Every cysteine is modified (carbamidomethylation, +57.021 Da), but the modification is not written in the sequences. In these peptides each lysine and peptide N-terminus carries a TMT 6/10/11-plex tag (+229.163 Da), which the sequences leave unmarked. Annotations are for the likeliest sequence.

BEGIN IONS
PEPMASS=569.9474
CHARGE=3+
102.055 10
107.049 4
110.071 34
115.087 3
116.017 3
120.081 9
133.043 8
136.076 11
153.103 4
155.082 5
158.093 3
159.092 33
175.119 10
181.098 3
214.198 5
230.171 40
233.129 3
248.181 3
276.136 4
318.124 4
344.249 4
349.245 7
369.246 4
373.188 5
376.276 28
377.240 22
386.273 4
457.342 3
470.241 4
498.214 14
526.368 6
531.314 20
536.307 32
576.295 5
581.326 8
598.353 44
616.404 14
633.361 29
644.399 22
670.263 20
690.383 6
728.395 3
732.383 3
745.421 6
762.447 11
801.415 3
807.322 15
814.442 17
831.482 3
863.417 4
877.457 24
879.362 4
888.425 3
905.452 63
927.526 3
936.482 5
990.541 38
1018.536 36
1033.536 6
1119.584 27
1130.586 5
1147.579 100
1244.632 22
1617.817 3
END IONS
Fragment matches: immonium H at 110.071, immonium F at 120.081, immonium C(cam) at 133.043, immonium Y at 136.076, y1-NH3 at 158.093, immonium W at 159.092, y1 at 175.119, intact tag at 230.171, y2-NH3 at 318.124, a1 at 349.245, b1 at 377.240, y3 at 498.214, b3 at 531.314, a4 at 616.404, b4 at 644.399, y5 at 670.263, y6 at 807.322
Candidate peptides:
1) FPGIWAHGDYCR - very strong
PTMs: only the fixed ones
Molecular formula: C76[13C]4H111N20[15N]O19S
Calculated mass: 1706.8190 Da
Mass error: +0.8 ppm
Share of listed intensity explained: 31%
Precursor neutral mass: 1706.820 Da

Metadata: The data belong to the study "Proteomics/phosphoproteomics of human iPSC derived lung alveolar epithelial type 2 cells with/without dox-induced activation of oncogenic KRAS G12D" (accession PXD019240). The biological source of the sample is Homo sapiens. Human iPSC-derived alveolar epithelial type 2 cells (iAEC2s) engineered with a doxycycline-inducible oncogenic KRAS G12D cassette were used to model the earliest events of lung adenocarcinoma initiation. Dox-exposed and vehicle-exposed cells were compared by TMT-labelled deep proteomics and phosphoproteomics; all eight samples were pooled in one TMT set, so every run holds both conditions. Digested with trypsin. Measurements were performed with Q Exactive HF-X as the instrument. The peak lists were processed by MaxQuant, which moves fragments of known charge to their 1+ m/z.